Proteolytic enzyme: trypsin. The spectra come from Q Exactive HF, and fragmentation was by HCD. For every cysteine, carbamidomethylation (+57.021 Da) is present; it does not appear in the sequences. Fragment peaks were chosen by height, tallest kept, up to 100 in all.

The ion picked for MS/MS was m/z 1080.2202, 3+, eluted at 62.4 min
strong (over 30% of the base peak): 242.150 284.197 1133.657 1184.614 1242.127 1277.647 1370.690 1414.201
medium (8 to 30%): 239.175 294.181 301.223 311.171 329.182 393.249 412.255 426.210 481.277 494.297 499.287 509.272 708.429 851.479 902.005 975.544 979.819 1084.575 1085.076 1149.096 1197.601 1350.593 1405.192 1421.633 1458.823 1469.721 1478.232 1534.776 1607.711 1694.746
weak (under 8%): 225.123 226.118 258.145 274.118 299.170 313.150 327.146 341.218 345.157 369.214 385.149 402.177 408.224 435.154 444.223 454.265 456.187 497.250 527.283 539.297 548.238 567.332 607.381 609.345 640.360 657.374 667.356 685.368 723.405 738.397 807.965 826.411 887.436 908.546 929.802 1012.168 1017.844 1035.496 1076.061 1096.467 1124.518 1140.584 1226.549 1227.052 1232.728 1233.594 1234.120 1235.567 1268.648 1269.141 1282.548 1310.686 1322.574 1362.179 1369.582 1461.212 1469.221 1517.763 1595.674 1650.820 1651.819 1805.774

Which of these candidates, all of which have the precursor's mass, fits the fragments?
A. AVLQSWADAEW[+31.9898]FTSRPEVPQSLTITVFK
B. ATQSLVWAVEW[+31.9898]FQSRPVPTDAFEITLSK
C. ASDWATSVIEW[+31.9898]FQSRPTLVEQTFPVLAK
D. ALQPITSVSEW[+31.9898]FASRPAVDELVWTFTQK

A, sequence AVLQSWADAEW[+31.9898]FTSRPEVPQSLTITVFK.

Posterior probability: 0.90
Peaks accounted for:
  1414.201 y24^2+
  1277.647 y22^2+
  242.150 int(LQ)
  1242.127 y21^2+
  1370.690 y23^2+
  1184.614 y20^2+
  1133.657 y10
  284.197 b3
  294.181 y2
  494.297 y4
  1469.721 y25-NH3^2+
  1149.096 y19^2+
  1085.076 y18^2+ isotope
  1478.232 y25^2+
  499.287 b5
  329.182 int(LQS)
  1458.823 y13
  412.255 b4
  1084.575 y18^2+
  1534.776 y26^2+
  902.005 y16^2+
  393.249 y3
  708.429 y6
  975.544 y17^2+
  1405.192 y24-H2O^2+
  851.479 y15^2+
  311.171 int(LQS-H2O)
  481.277 b5-H2O
  1607.711 b14-NH3
  1076.061 y18-NH3^2+
  1269.141 y22-NH3^2+
  1140.584 y19-NH3^2+
  667.356 b6-H2O
  607.381 y5
  327.146 int(SWA-H2O)
  274.118 int(SW)
  567.332 y10^2+
  341.218 int(VLQ)
  1362.179 y23-NH3^2+
  807.965 y14^2+
  345.157 int(SWA)
  685.368 b6
  908.546 y8
  1469.221 y25-H2O^2+
  1232.728 y11
  226.118 int(PQ)
  657.374 a6
  1268.648 y22-H2O^2+
  738.397 b7-H2O
  402.177 int(QSW)
  527.283 int(PQSLT)
  313.150 int(PQS)